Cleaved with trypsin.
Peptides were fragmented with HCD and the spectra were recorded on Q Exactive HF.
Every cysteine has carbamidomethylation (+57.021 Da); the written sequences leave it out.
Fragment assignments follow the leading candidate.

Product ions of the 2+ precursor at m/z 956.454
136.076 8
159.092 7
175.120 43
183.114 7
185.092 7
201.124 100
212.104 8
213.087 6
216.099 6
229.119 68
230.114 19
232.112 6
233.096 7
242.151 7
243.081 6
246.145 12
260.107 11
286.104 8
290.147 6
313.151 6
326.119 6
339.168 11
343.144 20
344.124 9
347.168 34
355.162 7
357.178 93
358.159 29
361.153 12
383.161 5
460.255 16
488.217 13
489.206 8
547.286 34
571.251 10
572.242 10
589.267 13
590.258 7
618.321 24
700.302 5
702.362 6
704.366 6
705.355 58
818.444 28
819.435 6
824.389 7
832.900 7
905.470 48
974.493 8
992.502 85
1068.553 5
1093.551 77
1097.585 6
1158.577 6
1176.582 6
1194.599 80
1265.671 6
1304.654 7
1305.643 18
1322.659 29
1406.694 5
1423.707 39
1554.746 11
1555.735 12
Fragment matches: 175.120 = y1, 290.147 = y2, 347.168 = y3, 460.255 = y4, 547.286 = y5, 618.321 = y6, 705.355 = y7, 818.444 = y8, 905.470 = y9, 992.502 = y10, 1093.551 = y11, 1194.599 = y12, 1322.659 = y13, 1423.707 = y14, 1554.746 = y15, 229.119 = b2, 357.178 = b3, 488.217 = b4, 589.267 = b5, 974.493 = y10-H2O, 1176.582 = y12-H2O, 1304.654 = y13-H2O, 1305.643 = y13-NH3, 832.900 = y16-H2O++, 339.168 = b3-H2O, 571.251 = b5-H2O, 572.242 = b5-NH3, 700.302 = b6-NH3, 201.124 = a2, 212.104 = internal TQ-H2O, 230.114 = internal TQ, 232.112 = internal QM-CO, 233.096 = internal MT, 242.151 = internal IQ, 260.107 = internal QM, 343.144 = internal QMT-H2O, 361.153 = internal QMT
Peptide call: DIQMTQTTSSLSASLGDR via the M+1 peak, 0.90
Modified residues: none | Molecular formula: C76H131N23O32S | Theoretical neutral mass: 1909.9051 Da | Share of listed intensity explained: 83% | Backbone bonds with an ion: 16 of 17